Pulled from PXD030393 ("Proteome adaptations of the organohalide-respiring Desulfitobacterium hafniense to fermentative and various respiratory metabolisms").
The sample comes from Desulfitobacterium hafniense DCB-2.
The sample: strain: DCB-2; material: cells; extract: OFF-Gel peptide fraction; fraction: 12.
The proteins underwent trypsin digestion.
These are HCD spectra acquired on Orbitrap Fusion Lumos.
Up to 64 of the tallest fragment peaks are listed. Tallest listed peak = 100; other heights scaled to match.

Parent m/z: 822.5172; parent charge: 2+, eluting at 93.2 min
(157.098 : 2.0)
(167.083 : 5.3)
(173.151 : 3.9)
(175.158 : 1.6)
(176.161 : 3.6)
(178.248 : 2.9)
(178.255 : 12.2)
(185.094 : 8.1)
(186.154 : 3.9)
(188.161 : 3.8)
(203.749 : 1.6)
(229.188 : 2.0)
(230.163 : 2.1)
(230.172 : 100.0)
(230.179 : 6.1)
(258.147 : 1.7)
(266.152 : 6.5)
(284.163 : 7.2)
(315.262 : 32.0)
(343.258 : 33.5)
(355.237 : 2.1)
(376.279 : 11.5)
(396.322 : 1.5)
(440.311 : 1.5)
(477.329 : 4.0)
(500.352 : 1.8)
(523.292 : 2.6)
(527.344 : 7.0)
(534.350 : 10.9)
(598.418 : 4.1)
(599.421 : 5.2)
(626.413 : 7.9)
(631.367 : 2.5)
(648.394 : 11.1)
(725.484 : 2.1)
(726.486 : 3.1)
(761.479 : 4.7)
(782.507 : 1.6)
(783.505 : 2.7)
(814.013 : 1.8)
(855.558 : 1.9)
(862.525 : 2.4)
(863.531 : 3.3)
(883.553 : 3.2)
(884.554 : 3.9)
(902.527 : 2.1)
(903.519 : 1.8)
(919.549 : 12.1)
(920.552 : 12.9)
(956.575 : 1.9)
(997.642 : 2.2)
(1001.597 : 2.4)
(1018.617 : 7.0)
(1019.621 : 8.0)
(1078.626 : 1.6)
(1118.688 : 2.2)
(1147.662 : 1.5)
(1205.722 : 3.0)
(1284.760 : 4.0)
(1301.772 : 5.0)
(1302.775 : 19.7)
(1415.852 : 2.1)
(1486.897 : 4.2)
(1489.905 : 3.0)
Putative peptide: (tmt)-LPSVVGTINGTK(tmt) - almost certain, 99%
PTMs: a TMT 6/10/11-plex tag on the N-terminus and a TMT 6/10/11-plex tag on K12 | Monoisotopic mass: 1643.0024 Da | Precursor error: +10.6 ppm | Bonds covered: 11 of 11 | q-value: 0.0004 | Source protein: PEP-utilising protein mobile region (Dhaf_4241, B8FUH8) | Location: 528-539 | Organism: Desulfitobacterium hafniense | Precursor neutral mass: 1643.020 Da | Order taken from the database: none
Peak identities:
y1	376.279
y2	477.329
y3	534.350
y4	648.394
y5	761.479
y6	862.525
y7	919.549
y8	1018.617
y11	1301.772
b1	343.258
b2	440.311
b3	527.344
b4	626.413
b5	725.484
b6	782.507
b7	883.553
y4-NH3	631.367
y7-NH3	902.527
y8-NH3	1001.597
a1	315.262
a4	598.418
a7	855.558
int(VGT)	258.147
int(PSV-H2O)	266.152
int(PSV)	284.163
tag ion	230.172
y7 M+1	920.552
y8 M+1	1019.621